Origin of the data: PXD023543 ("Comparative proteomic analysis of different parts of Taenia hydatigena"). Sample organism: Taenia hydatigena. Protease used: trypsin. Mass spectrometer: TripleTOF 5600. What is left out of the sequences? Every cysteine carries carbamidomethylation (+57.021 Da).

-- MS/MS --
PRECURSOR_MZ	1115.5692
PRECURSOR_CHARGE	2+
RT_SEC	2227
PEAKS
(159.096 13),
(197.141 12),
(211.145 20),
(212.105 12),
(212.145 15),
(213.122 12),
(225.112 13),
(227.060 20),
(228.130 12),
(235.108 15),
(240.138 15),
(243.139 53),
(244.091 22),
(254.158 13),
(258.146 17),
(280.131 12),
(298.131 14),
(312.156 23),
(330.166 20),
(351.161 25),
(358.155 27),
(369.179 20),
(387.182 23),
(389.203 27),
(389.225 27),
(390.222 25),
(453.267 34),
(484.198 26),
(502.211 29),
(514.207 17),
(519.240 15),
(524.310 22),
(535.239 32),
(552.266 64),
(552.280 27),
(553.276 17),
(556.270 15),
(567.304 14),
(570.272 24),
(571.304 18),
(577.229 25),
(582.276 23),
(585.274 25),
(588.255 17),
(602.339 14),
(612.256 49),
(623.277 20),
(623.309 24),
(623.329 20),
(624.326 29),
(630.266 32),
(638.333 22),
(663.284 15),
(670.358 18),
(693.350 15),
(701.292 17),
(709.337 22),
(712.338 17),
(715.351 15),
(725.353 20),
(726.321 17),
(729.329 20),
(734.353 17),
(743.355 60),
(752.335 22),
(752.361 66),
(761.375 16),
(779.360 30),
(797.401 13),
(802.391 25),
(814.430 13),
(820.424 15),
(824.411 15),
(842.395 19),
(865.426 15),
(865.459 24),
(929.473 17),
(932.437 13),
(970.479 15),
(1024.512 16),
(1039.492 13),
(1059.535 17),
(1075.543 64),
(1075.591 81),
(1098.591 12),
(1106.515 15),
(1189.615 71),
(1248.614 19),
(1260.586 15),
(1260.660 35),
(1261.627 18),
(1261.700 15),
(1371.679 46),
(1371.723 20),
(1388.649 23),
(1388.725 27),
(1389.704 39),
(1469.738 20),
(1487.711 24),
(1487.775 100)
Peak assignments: [(552.280, "y(5)"), (623.309, "y(6)"), (752.361, "y(7)"), (865.426, "y(8)"), (1075.591, "y(10)"), (1189.615, "y(11)"), (1260.660, "y(12)"), (1388.725, "y(13)"), (1487.775, "y(14)"), (258.146, "b(3)"), (387.182, "b(4)"), (502.211, "b(5)"), (630.266, "b(6)"), (743.355, "b(7)"), (970.479, "b(9)"), (734.353, "y(7)-18"), (1371.679, "y(13)-17"), (240.138, "b(3)-18"), (369.179, "b(4)-18"), (484.198, "b(5)-18"), (612.256, "b(6)-18"), (725.353, "b(7)-18"), (726.321, "b(7)-17"), (824.411, "b(8)-18"), (1024.512, "b(10)-17"), (312.156, "int. SLE-18"), (330.166, "int. SLE"), (453.267, "int. PLLE")]
Candidates: {"GSLEDQIVQANPLLEAYGNAK": "very strong"}
Formula: C97H156N26O34 | Theoretical neutral mass: 2229.1277 Da | Precursor mass error: -1.7 ppm | Matched intensity: 39% | Order not shown by the fragments: G1-L3, P12-L13, Y17-K21